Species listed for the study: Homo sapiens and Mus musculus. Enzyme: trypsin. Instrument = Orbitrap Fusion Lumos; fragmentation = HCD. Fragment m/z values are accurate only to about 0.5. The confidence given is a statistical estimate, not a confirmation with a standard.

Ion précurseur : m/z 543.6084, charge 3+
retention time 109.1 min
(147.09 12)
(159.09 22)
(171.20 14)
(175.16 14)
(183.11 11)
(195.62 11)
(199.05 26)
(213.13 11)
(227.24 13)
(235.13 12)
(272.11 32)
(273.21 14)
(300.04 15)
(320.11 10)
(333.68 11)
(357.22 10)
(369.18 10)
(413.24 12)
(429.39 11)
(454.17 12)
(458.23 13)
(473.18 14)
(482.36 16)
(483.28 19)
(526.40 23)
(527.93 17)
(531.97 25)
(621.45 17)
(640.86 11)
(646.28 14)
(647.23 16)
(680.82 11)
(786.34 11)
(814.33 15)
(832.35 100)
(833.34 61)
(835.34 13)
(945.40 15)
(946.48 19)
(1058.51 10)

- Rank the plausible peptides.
  ASILWLIGENC(+125.05)ER
Chance of being right: 99%

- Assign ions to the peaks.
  {"175.16": "y1", "272.11": "b3", "333.68": "b6-H2O(2+)", "357.22": "a4", "473.18": "y7(2+)", "483.28": "b9-H2O(2+)", "646.28": "y4", "814.33": "y6-H2O", "832.35": "y6", "833.34": "y6 iso1", "945.40": "y7", "1058.51": "y8"}

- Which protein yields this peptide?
  AP-3 complex subunit beta-1 (AP3B1, O00203, Homo sapiens), residues 497 to 509; it is shared, with other genes numbering 1.

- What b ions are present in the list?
  b3.

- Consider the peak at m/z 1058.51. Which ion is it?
  m/z 1058.51 represents y8, namely the last 8 residues (LIGENCER), charge 1+.